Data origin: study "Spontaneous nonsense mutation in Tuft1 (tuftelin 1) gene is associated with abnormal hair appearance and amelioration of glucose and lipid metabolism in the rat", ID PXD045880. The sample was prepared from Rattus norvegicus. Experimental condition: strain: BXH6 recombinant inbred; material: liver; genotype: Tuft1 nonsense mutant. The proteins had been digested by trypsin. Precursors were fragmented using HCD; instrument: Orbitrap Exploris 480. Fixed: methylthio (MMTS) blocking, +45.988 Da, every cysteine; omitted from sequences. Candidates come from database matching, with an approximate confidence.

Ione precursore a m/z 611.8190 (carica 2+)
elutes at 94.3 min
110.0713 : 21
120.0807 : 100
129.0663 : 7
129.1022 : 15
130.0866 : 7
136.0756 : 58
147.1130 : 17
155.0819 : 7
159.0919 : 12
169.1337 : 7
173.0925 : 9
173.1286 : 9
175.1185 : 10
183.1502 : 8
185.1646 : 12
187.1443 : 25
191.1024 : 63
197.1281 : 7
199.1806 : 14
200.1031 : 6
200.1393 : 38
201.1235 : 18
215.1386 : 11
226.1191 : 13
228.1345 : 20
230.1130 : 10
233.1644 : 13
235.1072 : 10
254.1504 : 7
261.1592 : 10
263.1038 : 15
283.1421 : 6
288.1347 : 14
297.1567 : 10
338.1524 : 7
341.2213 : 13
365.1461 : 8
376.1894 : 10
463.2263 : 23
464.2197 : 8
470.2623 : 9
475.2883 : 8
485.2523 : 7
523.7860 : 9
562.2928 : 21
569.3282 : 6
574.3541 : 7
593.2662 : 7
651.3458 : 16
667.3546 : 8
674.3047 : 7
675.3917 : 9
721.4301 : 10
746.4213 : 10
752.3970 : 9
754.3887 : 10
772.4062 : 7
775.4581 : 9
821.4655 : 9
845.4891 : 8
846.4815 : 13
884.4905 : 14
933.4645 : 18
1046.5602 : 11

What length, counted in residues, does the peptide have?
Its length is 11 residues.

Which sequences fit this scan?
- NLIEVSNYVTA (almost certain, 99%)

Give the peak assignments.
136.0756 = immonium Y | 173.0925 = y2-H2O | 191.1024 = y2 | 200.1393 = a2 | 228.1345 = b2 | 341.2213 = b3 | 365.1461 = SNY internal | 470.2623 = b4 | 569.3282 = b5 | 752.3970 = b7-H2O | 933.4645 = b8

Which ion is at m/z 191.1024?
What appears at m/z 191.1024 is y2, namely the last 2 residues (TA), charge 1+.

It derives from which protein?
Glyoxalase domain containing 5 (Glod5, D3Z9B0), residues 139 to 149.